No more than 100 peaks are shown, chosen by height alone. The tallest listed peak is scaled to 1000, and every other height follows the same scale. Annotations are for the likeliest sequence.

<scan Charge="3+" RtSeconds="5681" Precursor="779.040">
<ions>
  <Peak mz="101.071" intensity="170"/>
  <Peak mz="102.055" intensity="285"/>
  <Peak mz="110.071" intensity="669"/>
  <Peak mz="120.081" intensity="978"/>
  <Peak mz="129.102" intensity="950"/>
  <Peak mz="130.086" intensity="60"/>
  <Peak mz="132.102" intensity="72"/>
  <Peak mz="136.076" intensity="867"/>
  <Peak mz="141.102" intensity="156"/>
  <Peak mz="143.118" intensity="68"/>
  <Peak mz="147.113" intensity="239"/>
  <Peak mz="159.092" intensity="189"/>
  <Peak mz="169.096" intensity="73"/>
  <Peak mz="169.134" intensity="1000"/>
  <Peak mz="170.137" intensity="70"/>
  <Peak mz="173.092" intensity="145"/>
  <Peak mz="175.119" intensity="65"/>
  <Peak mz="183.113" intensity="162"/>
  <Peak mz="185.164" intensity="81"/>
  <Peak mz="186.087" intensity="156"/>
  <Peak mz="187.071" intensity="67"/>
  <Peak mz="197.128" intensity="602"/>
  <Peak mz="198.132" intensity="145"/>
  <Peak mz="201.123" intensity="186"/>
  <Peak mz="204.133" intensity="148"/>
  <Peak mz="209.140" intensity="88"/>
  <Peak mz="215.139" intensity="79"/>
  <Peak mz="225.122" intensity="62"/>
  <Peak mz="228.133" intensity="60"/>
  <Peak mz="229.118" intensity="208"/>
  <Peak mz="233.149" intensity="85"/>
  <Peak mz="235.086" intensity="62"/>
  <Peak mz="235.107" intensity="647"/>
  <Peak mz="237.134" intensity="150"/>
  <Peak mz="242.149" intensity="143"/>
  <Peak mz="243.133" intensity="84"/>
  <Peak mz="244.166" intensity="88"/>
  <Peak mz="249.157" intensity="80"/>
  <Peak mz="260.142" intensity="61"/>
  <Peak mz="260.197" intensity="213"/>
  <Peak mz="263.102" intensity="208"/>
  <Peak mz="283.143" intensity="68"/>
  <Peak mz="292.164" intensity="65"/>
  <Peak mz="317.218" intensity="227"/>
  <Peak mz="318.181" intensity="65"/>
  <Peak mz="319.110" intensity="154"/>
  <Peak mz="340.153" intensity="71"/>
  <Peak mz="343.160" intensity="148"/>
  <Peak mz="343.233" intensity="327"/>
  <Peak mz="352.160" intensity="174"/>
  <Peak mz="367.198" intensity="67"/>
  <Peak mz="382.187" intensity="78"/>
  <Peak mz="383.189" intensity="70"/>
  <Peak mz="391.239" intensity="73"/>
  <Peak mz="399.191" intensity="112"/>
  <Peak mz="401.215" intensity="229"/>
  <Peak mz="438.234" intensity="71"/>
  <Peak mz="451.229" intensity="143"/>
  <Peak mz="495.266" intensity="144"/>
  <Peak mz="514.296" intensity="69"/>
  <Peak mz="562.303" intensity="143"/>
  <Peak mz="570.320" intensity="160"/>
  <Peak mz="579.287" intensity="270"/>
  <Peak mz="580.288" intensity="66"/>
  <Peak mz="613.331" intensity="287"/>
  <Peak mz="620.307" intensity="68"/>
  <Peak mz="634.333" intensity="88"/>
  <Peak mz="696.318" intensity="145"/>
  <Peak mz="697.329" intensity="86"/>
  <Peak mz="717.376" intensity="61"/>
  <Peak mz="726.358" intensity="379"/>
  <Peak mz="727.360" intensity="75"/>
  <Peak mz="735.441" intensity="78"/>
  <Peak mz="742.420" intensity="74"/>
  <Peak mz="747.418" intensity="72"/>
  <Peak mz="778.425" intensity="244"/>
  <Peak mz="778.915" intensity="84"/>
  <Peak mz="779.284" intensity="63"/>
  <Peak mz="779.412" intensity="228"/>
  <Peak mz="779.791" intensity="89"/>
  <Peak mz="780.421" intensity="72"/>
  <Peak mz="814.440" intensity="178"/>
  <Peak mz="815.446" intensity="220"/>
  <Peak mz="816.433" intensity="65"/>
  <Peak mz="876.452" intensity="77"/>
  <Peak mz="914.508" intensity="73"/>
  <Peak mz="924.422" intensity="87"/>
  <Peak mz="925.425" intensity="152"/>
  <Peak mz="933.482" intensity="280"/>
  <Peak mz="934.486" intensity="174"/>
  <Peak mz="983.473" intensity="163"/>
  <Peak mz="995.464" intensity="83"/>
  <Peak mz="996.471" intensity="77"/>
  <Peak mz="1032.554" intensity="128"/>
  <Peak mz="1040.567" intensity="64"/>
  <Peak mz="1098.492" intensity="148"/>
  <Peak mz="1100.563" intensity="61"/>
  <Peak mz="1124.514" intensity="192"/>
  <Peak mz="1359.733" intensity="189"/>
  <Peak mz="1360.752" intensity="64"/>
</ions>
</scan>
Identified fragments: {"132.102": "y1", "260.197": "y2", "391.239": "y3", "620.307": "y5", "983.473": "y8", "1098.492": "y9", "169.096": "b2", "367.198": "b4", "438.234": "b5", "696.318": "b7", "924.422": "b9", "995.464": "b10", "1124.514": "b11", "141.102": "a2", "102.055": "imm. E", "136.076": "imm. Y", "996.471": "b10 isotope"}
Sequence: APPTAEELDAELDSYINDMKI
How sure: 99%
PTMs: none; Formula: C101H159N23O38S; Bond coverage: 13 of 20; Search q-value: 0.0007; Protein match: LD24793p (Ref1, Q9V3E7); Protein's organism: Drosophila melanogaster

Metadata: The sample comes from Drosophila melanogaster. Peptides were generated by digestion with trypsin. The mass spectrometer used was Q Exactive, with HCD as the fragmentation method.